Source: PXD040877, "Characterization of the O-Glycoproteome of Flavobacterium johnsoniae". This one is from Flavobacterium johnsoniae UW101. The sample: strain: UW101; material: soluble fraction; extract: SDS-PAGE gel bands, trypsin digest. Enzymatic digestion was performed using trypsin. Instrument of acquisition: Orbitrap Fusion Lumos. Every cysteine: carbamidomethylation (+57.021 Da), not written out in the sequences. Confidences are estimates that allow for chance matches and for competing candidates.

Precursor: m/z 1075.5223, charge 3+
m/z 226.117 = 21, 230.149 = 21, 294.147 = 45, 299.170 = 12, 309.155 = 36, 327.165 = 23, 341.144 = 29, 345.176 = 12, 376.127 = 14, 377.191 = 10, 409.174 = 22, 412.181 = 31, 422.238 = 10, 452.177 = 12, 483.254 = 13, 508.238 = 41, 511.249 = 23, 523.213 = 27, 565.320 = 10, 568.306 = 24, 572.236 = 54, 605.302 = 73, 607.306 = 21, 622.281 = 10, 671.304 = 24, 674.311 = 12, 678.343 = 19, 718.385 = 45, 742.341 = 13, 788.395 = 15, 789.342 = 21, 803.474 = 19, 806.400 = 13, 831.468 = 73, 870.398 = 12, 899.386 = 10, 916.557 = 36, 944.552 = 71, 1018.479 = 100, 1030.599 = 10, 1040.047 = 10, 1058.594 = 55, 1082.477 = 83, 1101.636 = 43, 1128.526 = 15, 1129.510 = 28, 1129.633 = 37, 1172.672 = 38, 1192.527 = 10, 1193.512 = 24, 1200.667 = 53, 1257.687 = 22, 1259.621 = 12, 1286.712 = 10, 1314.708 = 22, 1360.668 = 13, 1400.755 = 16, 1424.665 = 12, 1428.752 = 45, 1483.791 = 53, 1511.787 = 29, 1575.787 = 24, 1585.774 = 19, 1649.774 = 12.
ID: YGRLDILINAAGGNM[Oxidation]PGATIQPDQAVYDM[Oxidation]K (99%)
Modifications: oxidation on M15 and oxidation on M29; Theoretical neutral mass: 3223.5642 Da; Intensity explained: 86%; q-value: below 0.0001; Species: Flavobacterium johnsoniae; Order taken from the database: Y1-R3, L4-D5, P16-A18, T19-Q21, P22-D23, M29-K30
Assigned peaks:
m/z 294.147: y2+
m/z 409.174: y3+
m/z 572.236: y4+
m/z 671.304: y5+
m/z 742.341: y6+
m/z 870.398: y7+
m/z 1082.477: y9+
m/z 1424.665: y12+
m/z 1649.774: y15+
m/z 377.191: b3+
m/z 605.302: b5+
m/z 718.385: b6+
m/z 831.468: b7+
m/z 944.552: b8+
m/z 1058.594: b9+
m/z 1129.633: b10+
m/z 565.320: b10++
m/z 1200.667: b11+
m/z 1257.687: b12+
m/z 1314.708: b13+
m/z 1428.752: b14+
m/z 1575.787: b15+
m/z 788.395: b15++
m/z 230.149: y2-CH4SO+
m/z 345.176: y3-CH4SO+
m/z 508.238: y4-CH4SO+
m/z 607.306: y5-CH4SO+
m/z 678.343: y6-CH4SO+
m/z 806.400: y7-CH4SO+
m/z 1018.479: y9-CH4SO+
m/z 1192.527: y10-H2O+
m/z 1193.512: y10-NH3+
m/z 1259.621: y11-CH4SO+
m/z 1360.668: y12-CH4SO+
m/z 1585.774: y15-CH4SO+
m/z 1511.787: b15-CH4SO+
m/z 803.474: a7+
m/z 916.557: a8+
m/z 1030.599: a9+
m/z 1101.636: a10+
m/z 1172.672: a11+
m/z 1286.712: a13+
m/z 1400.755: a14+
m/z 226.117: int(QP)
m/z 299.170: int(INA)
m/z 327.165: int(PGAT)
m/z 341.144: int(QPD)
m/z 376.127: int(GGNM[Oxidation])
m/z 412.181: int(PDQA)
m/z 511.249: int(PDQAV)
m/z 568.306: int(PGATIQ)
m/z 674.311: int(PDQAVY)